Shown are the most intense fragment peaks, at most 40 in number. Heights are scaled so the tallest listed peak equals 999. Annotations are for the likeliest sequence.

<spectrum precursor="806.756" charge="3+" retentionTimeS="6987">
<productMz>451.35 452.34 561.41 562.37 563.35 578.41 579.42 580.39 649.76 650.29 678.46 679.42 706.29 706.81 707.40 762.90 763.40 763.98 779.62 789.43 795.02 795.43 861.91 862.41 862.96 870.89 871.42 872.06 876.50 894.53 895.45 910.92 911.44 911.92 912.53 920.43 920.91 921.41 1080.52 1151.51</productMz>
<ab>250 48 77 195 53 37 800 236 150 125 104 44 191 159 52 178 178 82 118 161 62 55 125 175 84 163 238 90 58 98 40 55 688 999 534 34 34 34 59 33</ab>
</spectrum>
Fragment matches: 451.35 = y1 | 452.34 = y1 M+1 | 562.37 = y2-NH3 | 563.35 = y2-NH3 M+1 | 579.42 = y2 | 649.76 = b9++ | 678.46 = y3 | 679.42 = y3 M+1 | 706.81 = b10++ | 762.90 = b11++ | 779.62 = y4 | 861.91 = b13-H2O++ | 870.89 = b13++ | 876.50 = y5-H2O | 894.53 = y5 | 895.45 = y5 M+1 | 911.92 = b14-H2O++ | 920.43 = b14++ | 1080.52 = b7 | 1151.51 = b8
Suggested sequence: (tmtpro)-TDSDEEVAM(ox)LLDTVQK(tmtpro), probability 0.90
Elemental formula: C90[13C]14H174N20[15N]4O38S
Calculated monoisotopic mass: 2417.2493 Da
Matched intensity: 54%
Bond coverage: 9 of 15
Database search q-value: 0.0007
Protein: Condensin-2 complex subunit G2 (NCAPG2, Q86XI2)
Position in protein: 941-956
Species: Homo sapiens

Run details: The material is from Homo sapiens. Conditions of this sample: strain: Ramos; material: cells; extract: streptavidin enrichment of probe-labelled proteins (protein-directed ABPP); method: TMT multiplex, MS3, Orbitrap; multiplexed conditions: DMSO or competitors FWG-1A, FWG-1B, FWG-2A, FWG-2B (50 µM, 3 h) followed by alkyne probes FWG-3A, FWG-3B, FWG-4A, FWG-4B (10 µM, 1 h); fraction: 05. Protein digestion was performed with trypsin. These are CID spectra. Fragment masses are of low resolution, good to about 0.5 m/z.